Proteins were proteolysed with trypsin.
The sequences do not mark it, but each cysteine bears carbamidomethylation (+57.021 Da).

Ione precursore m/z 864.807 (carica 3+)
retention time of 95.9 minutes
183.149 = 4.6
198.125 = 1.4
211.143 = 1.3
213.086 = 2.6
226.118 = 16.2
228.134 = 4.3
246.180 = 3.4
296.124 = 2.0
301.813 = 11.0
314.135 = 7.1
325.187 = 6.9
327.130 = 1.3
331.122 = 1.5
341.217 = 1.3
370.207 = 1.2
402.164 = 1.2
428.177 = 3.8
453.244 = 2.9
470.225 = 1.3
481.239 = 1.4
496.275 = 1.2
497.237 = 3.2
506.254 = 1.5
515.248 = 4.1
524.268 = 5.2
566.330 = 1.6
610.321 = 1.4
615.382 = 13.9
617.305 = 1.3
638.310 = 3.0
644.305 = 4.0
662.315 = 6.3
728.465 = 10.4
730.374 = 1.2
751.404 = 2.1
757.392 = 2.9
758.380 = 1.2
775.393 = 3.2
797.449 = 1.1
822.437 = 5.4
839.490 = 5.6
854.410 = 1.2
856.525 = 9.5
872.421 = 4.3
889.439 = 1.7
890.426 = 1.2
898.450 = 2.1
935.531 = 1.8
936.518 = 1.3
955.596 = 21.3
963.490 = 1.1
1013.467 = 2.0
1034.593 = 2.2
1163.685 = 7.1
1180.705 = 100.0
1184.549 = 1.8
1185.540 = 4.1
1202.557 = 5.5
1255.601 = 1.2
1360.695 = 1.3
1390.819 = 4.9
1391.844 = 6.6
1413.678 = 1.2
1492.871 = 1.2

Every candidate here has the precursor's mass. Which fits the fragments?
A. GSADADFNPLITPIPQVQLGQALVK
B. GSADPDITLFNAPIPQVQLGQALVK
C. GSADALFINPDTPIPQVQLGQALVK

Candidate C: GSADALFINPDTPIPQVQLGQALVK.

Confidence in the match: near certain, 99%
Assignments: 183.149 [internal-PI-CO], 198.125 [internal-PQ-CO], 211.143 [internal-PI], 213.086 [internal-PD], 226.118 [internal-PQ], 228.134 [internal-IN], 246.180 [y_2], 296.124 [internal-PDT-H2O], 314.135 [internal-PDT], 325.187 [internal-INP], 327.130 [internal-NPD], 331.122 [b_4], 341.217 [internal-VQL], 370.207 [internal-LGQA], 402.164 [b_5], 428.177 [internal-NPDT], 453.244 [internal-PQVQ], 497.237 [b_6-H2O], 515.248 [b_6], 524.268 [internal-PDTPI], 566.330 [internal-PQVQL], 615.382 [y_6], 644.305 [b_7-H2O], 662.315 [b_7], 728.465 [y_7], 757.392 [b_8-H2O], 775.393 [b_8], 839.490 [y_8-NH3], 856.525 [y_8], 872.421 [b_9-NH3], 889.439 [b_9], 955.596 [y_9], 1163.685 [y_11-NH3], 1180.705 [y_11], 1184.549 [b_12-H2O], 1185.540 [b_12-NH3], 1202.557 [b_12], 1390.819 [y_13]